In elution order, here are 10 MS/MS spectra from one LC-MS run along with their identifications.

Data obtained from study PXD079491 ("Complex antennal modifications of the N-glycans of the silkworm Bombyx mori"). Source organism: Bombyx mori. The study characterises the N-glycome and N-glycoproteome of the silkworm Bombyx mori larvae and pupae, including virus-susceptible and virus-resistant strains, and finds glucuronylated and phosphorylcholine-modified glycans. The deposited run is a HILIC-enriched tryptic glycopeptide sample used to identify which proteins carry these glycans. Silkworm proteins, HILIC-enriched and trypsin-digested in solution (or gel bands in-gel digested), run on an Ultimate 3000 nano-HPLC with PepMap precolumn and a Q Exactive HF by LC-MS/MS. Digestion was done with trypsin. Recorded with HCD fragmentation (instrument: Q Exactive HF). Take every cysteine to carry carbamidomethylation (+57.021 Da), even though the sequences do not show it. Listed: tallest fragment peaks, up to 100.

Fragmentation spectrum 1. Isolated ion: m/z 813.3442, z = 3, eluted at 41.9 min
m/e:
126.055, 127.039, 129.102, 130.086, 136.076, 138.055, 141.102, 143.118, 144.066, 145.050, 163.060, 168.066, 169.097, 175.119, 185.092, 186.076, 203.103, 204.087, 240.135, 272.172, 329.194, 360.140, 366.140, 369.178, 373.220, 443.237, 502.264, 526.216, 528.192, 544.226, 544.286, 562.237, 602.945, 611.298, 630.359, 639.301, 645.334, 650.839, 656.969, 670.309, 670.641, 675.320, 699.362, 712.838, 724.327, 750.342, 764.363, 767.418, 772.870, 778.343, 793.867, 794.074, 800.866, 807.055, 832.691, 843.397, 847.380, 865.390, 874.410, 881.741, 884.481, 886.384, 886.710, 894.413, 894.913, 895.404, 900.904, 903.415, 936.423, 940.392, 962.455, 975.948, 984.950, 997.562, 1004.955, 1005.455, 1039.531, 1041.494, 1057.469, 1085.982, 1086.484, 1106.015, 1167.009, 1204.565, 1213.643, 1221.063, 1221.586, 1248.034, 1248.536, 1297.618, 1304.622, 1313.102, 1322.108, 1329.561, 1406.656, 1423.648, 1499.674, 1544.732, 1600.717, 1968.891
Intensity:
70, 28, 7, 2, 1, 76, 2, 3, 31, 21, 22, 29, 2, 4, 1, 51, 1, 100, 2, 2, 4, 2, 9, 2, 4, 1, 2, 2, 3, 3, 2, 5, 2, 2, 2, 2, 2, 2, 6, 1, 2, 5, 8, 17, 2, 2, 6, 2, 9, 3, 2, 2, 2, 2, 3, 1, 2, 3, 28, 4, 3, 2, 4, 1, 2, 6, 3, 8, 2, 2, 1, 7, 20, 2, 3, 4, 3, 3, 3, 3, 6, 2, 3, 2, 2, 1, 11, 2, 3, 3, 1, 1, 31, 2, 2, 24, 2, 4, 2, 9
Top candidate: LGEYN[+1216.4229]TTNPGR (probable, 90%)
Modifications: an N-glycan of composition HexNAc2Hex5 on N5 | Share of listed intensity explained: 44%
Labelled peaks:
- 175.119: y1
- 329.194: y3
- 443.237: y4
- 544.286: y5
- 645.334: y6
- 143.118: a2
- 138.055: oxonium HexNAc fragment
- 144.066: oxonium HexNAc fragment
- 168.066: oxonium HexNAc-2H2O
- 186.076: oxonium HexNAc-H2O
- 204.087: oxonium HexNAc
- 366.140: oxonium HexHexNAc
- 528.192: oxonium Hex2HexNAc
- 611.298: Y0^2
- 712.838: Y1^2
- 895.404: Y3^2
- 1221.586: Y0
- 185.092: internal TT-H2O
- 203.103: internal TT
- 136.076: imm. Y

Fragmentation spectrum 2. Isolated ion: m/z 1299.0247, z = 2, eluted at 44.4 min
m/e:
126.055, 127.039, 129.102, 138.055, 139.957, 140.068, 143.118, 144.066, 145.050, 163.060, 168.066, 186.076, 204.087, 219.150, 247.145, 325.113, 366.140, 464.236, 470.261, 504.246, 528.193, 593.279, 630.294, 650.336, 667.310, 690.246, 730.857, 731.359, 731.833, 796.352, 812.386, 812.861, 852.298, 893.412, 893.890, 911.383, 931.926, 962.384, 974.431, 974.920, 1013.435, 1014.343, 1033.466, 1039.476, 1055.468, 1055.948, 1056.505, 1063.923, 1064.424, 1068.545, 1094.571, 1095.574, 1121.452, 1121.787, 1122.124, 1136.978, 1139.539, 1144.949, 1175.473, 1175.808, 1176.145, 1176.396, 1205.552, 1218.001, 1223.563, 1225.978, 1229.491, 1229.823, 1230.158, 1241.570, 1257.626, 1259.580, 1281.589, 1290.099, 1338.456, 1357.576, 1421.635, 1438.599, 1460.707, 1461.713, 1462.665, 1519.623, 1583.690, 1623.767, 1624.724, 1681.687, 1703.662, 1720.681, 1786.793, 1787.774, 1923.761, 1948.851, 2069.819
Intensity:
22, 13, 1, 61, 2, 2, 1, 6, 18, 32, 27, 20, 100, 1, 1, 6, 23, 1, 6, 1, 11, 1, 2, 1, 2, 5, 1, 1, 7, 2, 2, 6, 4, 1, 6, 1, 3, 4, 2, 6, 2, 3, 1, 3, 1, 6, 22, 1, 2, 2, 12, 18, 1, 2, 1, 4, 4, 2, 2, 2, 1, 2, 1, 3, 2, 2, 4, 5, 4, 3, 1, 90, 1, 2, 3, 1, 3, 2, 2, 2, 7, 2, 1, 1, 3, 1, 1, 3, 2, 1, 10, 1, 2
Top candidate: VFEQYEN[+1540.5285]K (probable, 90%)
Modifications: an N-glycan of composition HexNAc2Hex7 on N7 | Share of listed intensity explained: 61%
Labelled peaks:
- 247.145: b2
- 504.246: b4
- 667.310: b5
- 796.352: b6
- 129.102: y1-H2O
- 219.150: a2
- 138.055: oxonium HexNAc fragment
- 144.066: oxonium HexNAc fragment
- 168.066: oxonium HexNAc-2H2O
- 186.076: oxonium HexNAc-H2O
- 204.087: oxonium HexNAc
- 366.140: oxonium HexHexNAc
- 528.193: oxonium Hex2HexNAc
- 630.294: Y1^2
- 731.833: Y2^2
- 812.861: Y3^2
- 893.890: Y4^2
- 974.920: Y5^2
- 1056.505: Y0
- 1259.580: Y1
- 1462.665: Y2
- 1624.724: Y3
- 1786.793: Y4
- 1948.851: Y5

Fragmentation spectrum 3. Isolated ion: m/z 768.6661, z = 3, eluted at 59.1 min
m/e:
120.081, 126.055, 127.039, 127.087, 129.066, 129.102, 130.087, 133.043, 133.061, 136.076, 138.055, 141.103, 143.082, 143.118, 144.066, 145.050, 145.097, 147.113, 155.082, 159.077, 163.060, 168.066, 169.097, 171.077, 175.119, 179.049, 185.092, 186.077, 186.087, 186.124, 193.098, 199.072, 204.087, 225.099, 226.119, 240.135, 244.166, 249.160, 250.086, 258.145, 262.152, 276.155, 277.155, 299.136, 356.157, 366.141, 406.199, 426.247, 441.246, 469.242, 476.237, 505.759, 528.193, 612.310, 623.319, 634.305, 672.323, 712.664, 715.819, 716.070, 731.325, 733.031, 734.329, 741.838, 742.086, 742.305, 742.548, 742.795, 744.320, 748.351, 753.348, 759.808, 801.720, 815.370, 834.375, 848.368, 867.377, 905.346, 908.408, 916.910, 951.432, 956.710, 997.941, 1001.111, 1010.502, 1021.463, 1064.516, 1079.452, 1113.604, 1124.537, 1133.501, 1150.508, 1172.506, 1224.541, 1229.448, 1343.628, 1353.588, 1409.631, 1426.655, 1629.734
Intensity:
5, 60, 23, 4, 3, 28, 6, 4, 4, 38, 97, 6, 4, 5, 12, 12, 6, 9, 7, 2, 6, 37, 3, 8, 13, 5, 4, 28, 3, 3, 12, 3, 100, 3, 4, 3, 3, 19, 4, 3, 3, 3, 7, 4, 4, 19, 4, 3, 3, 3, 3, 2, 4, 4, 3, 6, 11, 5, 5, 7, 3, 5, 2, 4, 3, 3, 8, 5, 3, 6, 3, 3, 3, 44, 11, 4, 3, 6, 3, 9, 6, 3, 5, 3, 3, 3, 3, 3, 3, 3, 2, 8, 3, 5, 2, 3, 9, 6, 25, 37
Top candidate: YIECIN[+876.3223]GTAEEK as its M+1 isotope (probable, 90%)
Modifications: an N-glycan of composition HexNAc2Hex2Fuc1 on N6 | Share of listed intensity explained: 59%
Labelled peaks:
- 147.113: y1
- 276.155: y2
- 476.237: y4
- 634.305: y6
- 748.351: y7
- 1021.463: y9
- 1150.508: y10
- 277.155: b2
- 406.199: b3
- 951.432: b8
- 129.102: y1-H2O
- 130.087: y1-NH3
- 258.145: y2-H2O
- 731.325: y7-NH3
- 1133.501: b10-H2O
- 249.160: a2
- 138.055: oxonium HexNAc fragment
- 144.066: oxonium HexNAc fragment
- 168.066: oxonium HexNAc-2H2O
- 186.077: oxonium HexNAc-H2O
- 204.087: oxonium HexNAc
- 366.141: oxonium HexHexNAc
- 528.193: oxonium Hex2HexNAc
- 815.370: Y1^2
- 916.910: Y2^2
- 997.941: Y3^2
- 1426.655: Y0
- 1629.734: Y1
- 159.077: internal GT
- 133.043: imm. C(cam)
- 136.076: imm. Y

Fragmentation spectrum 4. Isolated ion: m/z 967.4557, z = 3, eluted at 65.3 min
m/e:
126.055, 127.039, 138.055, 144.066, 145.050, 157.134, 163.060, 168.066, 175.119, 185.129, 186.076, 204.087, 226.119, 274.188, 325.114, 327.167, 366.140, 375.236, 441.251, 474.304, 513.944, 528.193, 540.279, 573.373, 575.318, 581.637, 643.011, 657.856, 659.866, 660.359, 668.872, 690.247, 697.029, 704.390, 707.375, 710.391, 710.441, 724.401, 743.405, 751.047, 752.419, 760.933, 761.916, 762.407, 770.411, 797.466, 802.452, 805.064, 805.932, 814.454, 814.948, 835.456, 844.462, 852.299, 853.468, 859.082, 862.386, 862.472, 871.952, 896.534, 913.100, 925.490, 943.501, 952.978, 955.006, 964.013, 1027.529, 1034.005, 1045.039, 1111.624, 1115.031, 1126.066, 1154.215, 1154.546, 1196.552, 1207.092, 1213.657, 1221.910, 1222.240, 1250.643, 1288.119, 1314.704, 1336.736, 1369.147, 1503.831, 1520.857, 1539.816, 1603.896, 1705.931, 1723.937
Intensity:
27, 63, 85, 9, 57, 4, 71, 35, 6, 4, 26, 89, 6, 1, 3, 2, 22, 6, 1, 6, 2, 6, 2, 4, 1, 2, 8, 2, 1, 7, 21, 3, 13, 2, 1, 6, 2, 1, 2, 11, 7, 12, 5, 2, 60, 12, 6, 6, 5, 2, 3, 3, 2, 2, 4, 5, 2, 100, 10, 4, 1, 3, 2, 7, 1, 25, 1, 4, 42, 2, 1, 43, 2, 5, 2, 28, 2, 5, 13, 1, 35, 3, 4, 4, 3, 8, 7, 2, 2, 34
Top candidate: IAPQTN[+1378.4757]VSHVVTVR as its M+1 isotope (probable, 90%)
Modifications: an N-glycan of composition HexNAc2Hex6 on N6 | Share of listed intensity explained: 60%
Labelled peaks:
- 175.119: y1
- 274.188: y2
- 375.236: y3
- 474.304: y4
- 573.373: y5
- 797.466: y7
- 896.534: y8
- 1111.624: y10
- 1336.736: y12
- 668.872: y12^2
- 704.390: y13^2
- 185.129: b2
- 724.401: b7
- 659.866: y12-H2O^2
- 660.359: y12-NH3^2
- 707.375: b7-NH3
- 157.134: a2
- 138.055: oxonium HexNAc fragment
- 144.066: oxonium HexNAc fragment
- 168.066: oxonium HexNAc-2H2O
- 186.076: oxonium HexNAc-H2O
- 204.087: oxonium HexNAc
- 366.140: oxonium HexHexNAc
- 528.193: oxonium Hex2HexNAc
- 575.318: Y1^3
- 643.011: Y2^3
- 697.029: Y3^3
- 751.047: Y4^3
- 760.933: Y0^2
- 805.064: Y5^3
- 862.472: Y1^2
- 964.013: Y2^2
- 1045.039: Y3^2
- 1126.066: Y4^2
- 1207.092: Y5^2
- 1520.857: Y0
- 1723.937: Y1
- 226.119: internal PQ
- 327.167: internal PQT
- 540.279: internal PQTNV

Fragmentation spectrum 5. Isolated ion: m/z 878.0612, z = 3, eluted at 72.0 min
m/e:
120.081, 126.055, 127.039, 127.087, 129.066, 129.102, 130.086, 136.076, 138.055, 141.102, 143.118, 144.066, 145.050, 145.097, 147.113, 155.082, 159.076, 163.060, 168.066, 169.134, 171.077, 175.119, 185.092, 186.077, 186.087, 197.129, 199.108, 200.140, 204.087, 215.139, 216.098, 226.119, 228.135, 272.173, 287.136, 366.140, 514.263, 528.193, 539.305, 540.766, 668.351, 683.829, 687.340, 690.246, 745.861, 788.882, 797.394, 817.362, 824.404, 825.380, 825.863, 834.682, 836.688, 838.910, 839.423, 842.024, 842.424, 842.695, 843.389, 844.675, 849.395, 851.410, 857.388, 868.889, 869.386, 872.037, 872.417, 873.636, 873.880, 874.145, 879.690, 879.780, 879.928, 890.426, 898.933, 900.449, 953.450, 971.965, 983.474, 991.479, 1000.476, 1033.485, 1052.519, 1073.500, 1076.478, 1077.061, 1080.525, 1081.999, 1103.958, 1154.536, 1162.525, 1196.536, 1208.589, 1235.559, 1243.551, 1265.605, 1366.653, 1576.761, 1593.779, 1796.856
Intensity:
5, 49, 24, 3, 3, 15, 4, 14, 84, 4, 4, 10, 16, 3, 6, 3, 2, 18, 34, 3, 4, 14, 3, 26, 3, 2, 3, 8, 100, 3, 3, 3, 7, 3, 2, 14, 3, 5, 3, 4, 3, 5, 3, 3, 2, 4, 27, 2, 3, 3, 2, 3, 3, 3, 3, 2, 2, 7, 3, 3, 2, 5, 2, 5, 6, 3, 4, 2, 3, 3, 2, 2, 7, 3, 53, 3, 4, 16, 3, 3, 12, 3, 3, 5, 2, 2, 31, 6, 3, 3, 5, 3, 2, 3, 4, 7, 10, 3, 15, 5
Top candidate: N[+1038.3751]ITGQPWEEHQVR (probable, 90%)
Modifications: an N-glycan of composition HexNAc2Hex3Fuc1 on N1 | Share of listed intensity explained: 62%
Labelled peaks:
- 175.119: y1
- 539.305: y4
- 668.351: y5
- 983.474: y7
- 1080.525: y8
- 540.766: y8^2
- 1208.589: y9
- 1265.605: y10
- 1366.653: y11
- 683.829: y11^2
- 228.135: b2
- 514.263: b5
- 797.394: b7
- 200.140: a2
- 138.055: oxonium HexNAc fragment
- 144.066: oxonium HexNAc fragment
- 168.066: oxonium HexNAc-2H2O
- 186.077: oxonium HexNAc-H2O
- 204.087: oxonium HexNAc
- 366.140: oxonium HexHexNAc
- 528.193: oxonium Hex2HexNAc
- 898.933: Y1^2
- 971.965: Y1+Fuc^2
- 1000.476: Y2^2
- 1073.500: Y2+Fuc^2
- 1162.525: Y4^2
- 1243.551: Y5^2
- 1593.779: Y0
- 1796.856: Y1
- 159.076: internal TG
- 186.087: internal GQ
- 197.129: internal IT-H2O
- 215.139: internal IT
- 226.119: internal QP
- 287.136: internal TGQ

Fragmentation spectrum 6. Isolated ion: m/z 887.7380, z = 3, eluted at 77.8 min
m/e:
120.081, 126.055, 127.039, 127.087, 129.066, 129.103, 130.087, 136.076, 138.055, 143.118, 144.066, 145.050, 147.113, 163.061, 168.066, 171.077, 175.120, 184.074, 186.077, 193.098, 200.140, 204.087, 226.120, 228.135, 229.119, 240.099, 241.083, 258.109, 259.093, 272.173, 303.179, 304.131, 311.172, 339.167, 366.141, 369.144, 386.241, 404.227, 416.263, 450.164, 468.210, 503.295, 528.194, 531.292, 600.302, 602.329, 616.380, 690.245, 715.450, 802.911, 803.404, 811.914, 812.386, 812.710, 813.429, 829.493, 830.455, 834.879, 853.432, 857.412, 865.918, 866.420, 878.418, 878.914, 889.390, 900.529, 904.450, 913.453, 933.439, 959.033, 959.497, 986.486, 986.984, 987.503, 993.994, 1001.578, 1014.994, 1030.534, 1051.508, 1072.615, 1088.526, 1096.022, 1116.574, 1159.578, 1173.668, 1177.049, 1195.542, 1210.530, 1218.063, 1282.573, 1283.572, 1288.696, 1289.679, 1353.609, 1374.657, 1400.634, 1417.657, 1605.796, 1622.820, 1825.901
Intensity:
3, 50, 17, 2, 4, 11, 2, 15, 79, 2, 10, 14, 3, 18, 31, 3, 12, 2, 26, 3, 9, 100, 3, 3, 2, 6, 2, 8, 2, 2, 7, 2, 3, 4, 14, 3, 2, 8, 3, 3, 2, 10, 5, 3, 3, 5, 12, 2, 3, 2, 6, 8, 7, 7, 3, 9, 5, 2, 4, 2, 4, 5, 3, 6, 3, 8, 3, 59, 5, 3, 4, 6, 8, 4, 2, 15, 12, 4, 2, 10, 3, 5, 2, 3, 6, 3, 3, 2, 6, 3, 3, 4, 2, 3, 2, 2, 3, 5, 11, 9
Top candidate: YGN[+1038.3751]DTATANVIVTGAR (probable, 90%)
Modifications: an N-glycan of composition HexNAc2Hex3Fuc1 on N3 | Share of listed intensity explained: 61%
Labelled peaks:
- 175.120: y1
- 303.179: y3
- 404.227: y4
- 503.295: y5
- 616.380: y6
- 715.450: y7
- 829.493: y8
- 900.529: y9
- 1001.578: y10
- 1072.615: y11
- 1173.668: y12
- 1288.696: y13
- 450.164: b4
- 193.098: a2
- 138.055: oxonium HexNAc fragment
- 144.066: oxonium HexNAc fragment
- 168.066: oxonium HexNAc-2H2O
- 186.077: oxonium HexNAc-H2O
- 204.087: oxonium HexNAc
- 366.141: oxonium HexHexNAc
- 528.194: oxonium Hex2HexNAc
- 811.914: Y0^2
- 913.453: Y1^2
- 986.486: Y1+Fuc^2
- 1014.994: Y2^2
- 1096.022: Y3^2
- 1177.049: Y4^2
- 1622.820: Y0
- 1825.901: Y1
- 129.066: internal GA
- 136.076: imm. Y
- 986.984: Y1+Fuc^2 iso1

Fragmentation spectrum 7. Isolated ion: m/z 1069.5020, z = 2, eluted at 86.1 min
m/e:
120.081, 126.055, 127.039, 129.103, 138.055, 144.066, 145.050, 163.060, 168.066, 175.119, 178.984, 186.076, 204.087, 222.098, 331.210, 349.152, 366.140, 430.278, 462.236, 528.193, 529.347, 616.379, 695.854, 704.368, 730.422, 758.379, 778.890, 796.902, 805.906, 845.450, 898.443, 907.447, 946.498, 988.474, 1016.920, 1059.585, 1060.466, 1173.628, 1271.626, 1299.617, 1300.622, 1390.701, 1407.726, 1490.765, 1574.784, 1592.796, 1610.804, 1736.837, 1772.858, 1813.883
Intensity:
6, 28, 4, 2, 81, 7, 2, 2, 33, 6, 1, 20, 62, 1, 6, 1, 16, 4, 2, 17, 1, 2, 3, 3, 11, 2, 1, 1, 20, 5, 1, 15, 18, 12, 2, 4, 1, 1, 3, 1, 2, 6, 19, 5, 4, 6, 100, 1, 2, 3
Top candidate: FSN[+730.2644]ITDNSVVGVR (probable, 90%)
Modifications: an N-glycan of composition HexNAc2Hex2 on N3 | Share of listed intensity explained: 85%
Labelled peaks:
- 175.119: y1
- 331.210: y3
- 430.278: y4
- 529.347: y5
- 616.379: y6
- 730.422: y7
- 845.450: y8
- 946.498: y9
- 1059.585: y10
- 1173.628: y11
- 349.152: b3
- 462.236: b4
- 138.055: oxonium HexNAc fragment
- 144.066: oxonium HexNAc fragment
- 168.066: oxonium HexNAc-2H2O
- 186.076: oxonium HexNAc-H2O
- 204.087: oxonium HexNAc
- 366.140: oxonium HexHexNAc
- 528.193: oxonium Hex2HexNAc
- 704.368: Y0^2
- 805.906: Y1^2
- 907.447: Y2^2
- 988.474: Y3^2
- 1407.726: Y0
- 1610.804: Y1
- 1813.883: Y2
- 120.081: imm. F

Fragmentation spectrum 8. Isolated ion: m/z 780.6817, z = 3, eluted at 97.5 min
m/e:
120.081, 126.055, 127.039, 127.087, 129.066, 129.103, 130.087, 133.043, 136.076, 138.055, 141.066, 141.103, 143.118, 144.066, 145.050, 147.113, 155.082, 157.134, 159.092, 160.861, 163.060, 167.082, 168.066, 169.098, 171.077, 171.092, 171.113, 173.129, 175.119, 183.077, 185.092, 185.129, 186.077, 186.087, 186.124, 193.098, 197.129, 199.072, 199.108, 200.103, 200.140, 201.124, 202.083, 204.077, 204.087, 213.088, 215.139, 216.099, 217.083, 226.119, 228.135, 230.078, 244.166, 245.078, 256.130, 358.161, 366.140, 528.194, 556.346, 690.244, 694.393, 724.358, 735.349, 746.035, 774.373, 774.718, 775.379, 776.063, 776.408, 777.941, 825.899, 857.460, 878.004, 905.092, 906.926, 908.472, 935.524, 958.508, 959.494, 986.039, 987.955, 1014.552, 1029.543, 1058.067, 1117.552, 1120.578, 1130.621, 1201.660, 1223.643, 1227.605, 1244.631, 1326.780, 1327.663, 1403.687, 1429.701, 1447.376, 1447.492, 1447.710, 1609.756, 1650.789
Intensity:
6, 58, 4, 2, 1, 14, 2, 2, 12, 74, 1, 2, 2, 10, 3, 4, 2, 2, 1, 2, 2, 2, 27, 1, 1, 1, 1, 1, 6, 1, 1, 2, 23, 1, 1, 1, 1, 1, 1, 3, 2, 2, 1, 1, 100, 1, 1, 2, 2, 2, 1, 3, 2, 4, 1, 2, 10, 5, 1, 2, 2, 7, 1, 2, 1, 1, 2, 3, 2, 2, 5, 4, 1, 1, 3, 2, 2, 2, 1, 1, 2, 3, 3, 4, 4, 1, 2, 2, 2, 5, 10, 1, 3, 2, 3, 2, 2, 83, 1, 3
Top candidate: TN[+1095.3966]ATYSALTFR (probable, 90%)
Modifications: an N-glycan of composition HexNAc3Hex3 on N2 | Share of listed intensity explained: 66%
Labelled peaks:
- 175.119: y1
- 694.393: y6
- 857.460: y7
- 958.508: y8
- 1029.543: y9
- 216.099: b2
- 199.072: b2-NH3
- 138.055: oxonium HexNAc fragment
- 144.066: oxonium HexNAc fragment
- 168.066: oxonium HexNAc-2H2O
- 186.077: oxonium HexNAc-H2O
- 204.087: oxonium HexNAc
- 366.140: oxonium HexHexNAc
- 528.194: oxonium Hex2HexNAc
- 724.358: Y1^2
- 825.899: Y2^2
- 906.926: Y3^2
- 987.955: Y4^2
- 1244.631: Y0
- 1447.710: Y1
- 1650.789: Y2
- 157.134: internal AL-CO
- 185.129: internal AL
- 186.087: internal NA
- 197.129: internal LT-H2O
- 215.139: internal LT
- 120.081: imm. F
- 136.076: imm. Y

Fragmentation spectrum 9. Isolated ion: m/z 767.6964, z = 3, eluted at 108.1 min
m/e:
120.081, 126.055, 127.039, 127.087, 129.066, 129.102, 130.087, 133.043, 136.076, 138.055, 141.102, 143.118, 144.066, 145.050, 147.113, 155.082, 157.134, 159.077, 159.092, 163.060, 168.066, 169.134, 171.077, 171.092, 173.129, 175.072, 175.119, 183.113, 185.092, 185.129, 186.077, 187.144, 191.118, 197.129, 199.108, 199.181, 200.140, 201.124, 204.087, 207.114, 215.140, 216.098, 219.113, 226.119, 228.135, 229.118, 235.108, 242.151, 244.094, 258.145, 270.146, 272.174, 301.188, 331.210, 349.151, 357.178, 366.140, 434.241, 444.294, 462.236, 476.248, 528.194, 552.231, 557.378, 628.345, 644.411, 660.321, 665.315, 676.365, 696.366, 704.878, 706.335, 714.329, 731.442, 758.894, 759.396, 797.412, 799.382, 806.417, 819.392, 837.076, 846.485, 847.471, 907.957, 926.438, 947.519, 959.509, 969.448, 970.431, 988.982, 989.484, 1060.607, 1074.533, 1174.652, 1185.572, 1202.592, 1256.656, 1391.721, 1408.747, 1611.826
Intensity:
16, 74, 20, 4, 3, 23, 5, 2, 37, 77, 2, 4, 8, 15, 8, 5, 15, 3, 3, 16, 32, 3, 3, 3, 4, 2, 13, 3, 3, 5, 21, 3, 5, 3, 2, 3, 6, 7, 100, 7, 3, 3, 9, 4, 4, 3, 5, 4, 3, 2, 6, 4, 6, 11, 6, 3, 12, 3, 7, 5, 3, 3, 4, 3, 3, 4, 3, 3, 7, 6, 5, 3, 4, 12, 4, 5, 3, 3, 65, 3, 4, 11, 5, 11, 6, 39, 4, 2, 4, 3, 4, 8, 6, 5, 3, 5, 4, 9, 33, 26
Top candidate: YAN[+892.3172]ITDSSIIGVR (probable, 90%)
Modifications: an N-glycan of composition HexNAc2Hex3 on N3 | Share of listed intensity explained: 59%
Labelled peaks:
- 175.119: y1
- 331.210: y3
- 444.294: y4
- 557.378: y5
- 644.411: y6
- 731.442: y7
- 947.519: y9
- 1060.607: y10
- 1174.652: y11
- 235.108: b2
- 349.151: b3
- 462.236: b4
- 207.114: a2
- 434.241: a4
- 138.055: oxonium HexNAc fragment
- 144.066: oxonium HexNAc fragment
- 168.066: oxonium HexNAc-2H2O
- 186.077: oxonium HexNAc-H2O
- 204.087: oxonium HexNAc
- 366.140: oxonium HexHexNAc
- 528.194: oxonium Hex2HexNAc
- 704.878: Y0^2
- 806.417: Y1^2
- 907.957: Y2^2
- 988.982: Y3^2
- 1408.747: Y0
- 1611.826: Y1
- 173.129: internal SI-CO
- 175.072: internal SS
- 183.113: internal SI-H2O
- 187.144: internal IT-CO
- 197.129: internal IT-H2O
- 200.140: internal NI-CO
- 201.124: internal SI
- 215.140: internal IT
- 228.135: internal NI
- 136.076: imm. Y
- 989.484: Y3^2 iso1

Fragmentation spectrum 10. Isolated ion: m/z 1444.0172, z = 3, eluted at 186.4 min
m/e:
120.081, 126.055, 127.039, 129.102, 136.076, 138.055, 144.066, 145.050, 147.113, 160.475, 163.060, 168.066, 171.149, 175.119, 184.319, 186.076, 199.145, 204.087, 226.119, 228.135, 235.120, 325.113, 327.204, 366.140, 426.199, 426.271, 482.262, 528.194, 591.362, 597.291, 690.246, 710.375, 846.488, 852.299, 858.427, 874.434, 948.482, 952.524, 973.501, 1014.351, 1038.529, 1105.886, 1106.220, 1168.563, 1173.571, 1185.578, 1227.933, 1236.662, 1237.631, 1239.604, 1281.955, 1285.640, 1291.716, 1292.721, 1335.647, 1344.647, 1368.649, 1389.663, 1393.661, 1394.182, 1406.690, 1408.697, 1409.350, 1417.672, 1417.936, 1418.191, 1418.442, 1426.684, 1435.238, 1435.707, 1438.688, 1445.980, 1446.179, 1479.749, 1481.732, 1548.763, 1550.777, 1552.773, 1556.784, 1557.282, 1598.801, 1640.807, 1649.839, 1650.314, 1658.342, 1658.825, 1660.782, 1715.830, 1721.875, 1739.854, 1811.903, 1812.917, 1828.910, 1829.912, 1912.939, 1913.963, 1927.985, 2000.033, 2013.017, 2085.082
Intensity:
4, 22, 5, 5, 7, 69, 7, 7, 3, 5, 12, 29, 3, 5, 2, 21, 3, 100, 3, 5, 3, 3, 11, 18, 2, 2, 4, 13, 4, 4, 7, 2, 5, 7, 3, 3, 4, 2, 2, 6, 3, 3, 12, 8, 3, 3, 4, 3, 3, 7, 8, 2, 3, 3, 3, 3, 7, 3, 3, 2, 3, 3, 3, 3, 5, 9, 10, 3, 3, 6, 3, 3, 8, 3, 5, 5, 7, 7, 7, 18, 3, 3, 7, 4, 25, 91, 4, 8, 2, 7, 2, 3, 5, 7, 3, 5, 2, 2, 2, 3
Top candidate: VVQVTNDTEQAVIYALEAGYTHIDTAYK with an N-glycan of about 1216 Da, composition not settled, taking the precursor as the M+1 isotope peak (probable, 90%)
Labelled peaks:
- 147.113: y1
- 482.262: y4
- 597.291: y5
- 710.375: y6
- 948.482: y8
- 1168.563: y10
- 1239.604: y11
- 1368.649: y12
- 1481.732: y13
- 1552.773: y14
- 1715.830: y15
- 858.427: y15^2
- 1828.910: y16
- 1927.985: y17
- 199.145: b2
- 327.204: b3
- 426.271: b4
- 1185.578: b11
- 129.102: y1-H2O
- 1811.903: y16-NH3
- 1335.647: y24-NH3^2
- 171.149: a2
- 138.055: oxonium HexNAc fragment
- 144.066: oxonium HexNAc fragment
- 168.066: oxonium HexNAc-2H2O
- 186.076: oxonium HexNAc-H2O
- 204.087: oxonium HexNAc
- 366.140: oxonium HexHexNAc
- 528.194: oxonium Hex2HexNAc
- 1105.886: Y1^3
- 1173.571: Y2^3
- 1556.784: Y0^2
- 228.135: internal VQ
- 136.076: imm. Y
- 1106.220: Y1^3 iso1
- 1557.282: Y0^2 iso1
- 1812.917: y16-NH3 iso1
- 1829.912: y16 iso1